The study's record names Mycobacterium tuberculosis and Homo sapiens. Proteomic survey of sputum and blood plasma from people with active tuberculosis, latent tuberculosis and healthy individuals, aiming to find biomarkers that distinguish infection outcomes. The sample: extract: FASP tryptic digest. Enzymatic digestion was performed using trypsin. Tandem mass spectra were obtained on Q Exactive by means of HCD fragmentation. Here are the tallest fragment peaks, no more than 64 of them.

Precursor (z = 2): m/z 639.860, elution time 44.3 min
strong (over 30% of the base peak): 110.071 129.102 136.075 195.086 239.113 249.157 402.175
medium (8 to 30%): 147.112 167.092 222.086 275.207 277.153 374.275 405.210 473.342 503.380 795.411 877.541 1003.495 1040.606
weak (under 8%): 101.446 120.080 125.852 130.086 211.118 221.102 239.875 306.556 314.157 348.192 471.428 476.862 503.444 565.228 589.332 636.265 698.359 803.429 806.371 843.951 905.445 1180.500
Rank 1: THYYAVAVVKK - almost certain, 99%
Modifications: none; Calculated monoisotopic mass: 1277.7132 Da; Explained intensity: 66%; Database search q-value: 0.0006; Neutral mass: 1277.705 Da; Order not fixed by the main ion series: V6-A7
Marked peaks: y1 (147.11); y2 (275.21); y3 (374.28); y4 (473.34); y8 (877.54); y9 (1040.61); y10(2+) (589.33); b2 (239.11); b3 (402.18); b4 (565.23); b5 (636.27); b7 (806.37); b8 (905.45); y1-H2O (129.10); y1-NH3 (130.09); b2-H2O (221.10); a2 (211.12); int(YAVA) (405.21); imm H (110.07); imm Y (136.08)